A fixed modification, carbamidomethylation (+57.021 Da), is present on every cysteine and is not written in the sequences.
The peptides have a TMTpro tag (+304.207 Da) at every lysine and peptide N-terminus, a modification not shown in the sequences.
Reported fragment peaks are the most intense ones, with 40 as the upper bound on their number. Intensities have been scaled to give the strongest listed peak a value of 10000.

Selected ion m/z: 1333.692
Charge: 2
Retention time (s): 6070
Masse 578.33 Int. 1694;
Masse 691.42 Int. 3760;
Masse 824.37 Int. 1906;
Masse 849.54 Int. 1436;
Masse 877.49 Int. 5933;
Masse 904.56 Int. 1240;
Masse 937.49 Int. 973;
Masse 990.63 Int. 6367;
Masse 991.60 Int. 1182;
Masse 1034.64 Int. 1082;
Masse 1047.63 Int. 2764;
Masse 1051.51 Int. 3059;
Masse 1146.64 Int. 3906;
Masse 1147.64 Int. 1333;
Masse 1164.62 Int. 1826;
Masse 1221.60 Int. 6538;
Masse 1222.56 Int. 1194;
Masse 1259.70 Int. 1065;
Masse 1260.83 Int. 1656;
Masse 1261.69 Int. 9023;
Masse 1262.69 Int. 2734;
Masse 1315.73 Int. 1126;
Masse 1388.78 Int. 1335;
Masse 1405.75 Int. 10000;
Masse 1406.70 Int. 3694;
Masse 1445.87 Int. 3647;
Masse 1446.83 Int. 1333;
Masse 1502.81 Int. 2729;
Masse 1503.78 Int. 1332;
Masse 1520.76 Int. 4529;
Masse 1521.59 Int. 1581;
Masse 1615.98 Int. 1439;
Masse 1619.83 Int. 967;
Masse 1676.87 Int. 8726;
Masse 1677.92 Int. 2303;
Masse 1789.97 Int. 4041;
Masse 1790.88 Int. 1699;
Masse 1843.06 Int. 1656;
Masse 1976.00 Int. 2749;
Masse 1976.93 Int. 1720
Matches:
* GSELWLGVDALGLNIYEQNDR - 99%
Modifications: only the fixed ones; Monoisotopic mass: 2665.3672 Da; Intensity explained: 96%; Bonds covered: 12 of 20; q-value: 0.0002; From protein: Moesin (MSN, P26038); Residues: 213-233; Observed mass: 2665.369 Da
What each peak is: y6 824.37, y7 +I 937.49, y8 +N 1051.51, y9 +L 1164.62, y10 +G 1221.60, y12 +AL 1405.75, y13 +D 1520.76, y14 +V 1619.83, y15 +G 1676.87, y16 +L 1789.97, y17 +W 1976.00, b3 +GSE 578.33, b4 +L 691.42, b5 +W 877.49, b6 +L 990.63, b7 +G 1047.63, b8 +V 1146.64, b9 +D 1261.69, b11 +AL 1445.87, b12 +G 1502.81, b13 +L 1615.98, b15 +NI 1843.06, y12-NH3 1388.78, b10-NH3 1315.73, a5 849.54, b6 iso1 991.60, b8 iso1 1147.64, y10 iso1 1222.56, b9 iso1 1262.69, y12 iso1 1406.70, b11 iso1 1446.83, b12 iso1 1503.78, y13 iso1 1521.59, y15 iso1 1677.92, y16 iso1 1790.88, y17 iso1 1976.93

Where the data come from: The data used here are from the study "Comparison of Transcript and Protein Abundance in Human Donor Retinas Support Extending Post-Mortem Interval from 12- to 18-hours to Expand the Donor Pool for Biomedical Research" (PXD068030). Sample from Homo sapiens. Experimental condition: material: retina (macular punch inferior to fovea); mixed in multiplex: post-mortem interval 12 h and 18 h, 7 donors; fraction: high pH fraction 29% acetonitrile. The digesting enzyme was trypsin. Precursors were fragmented using CID; instrument: Orbitrap Eclipse. Fragment tolerance: 0.5 m/z.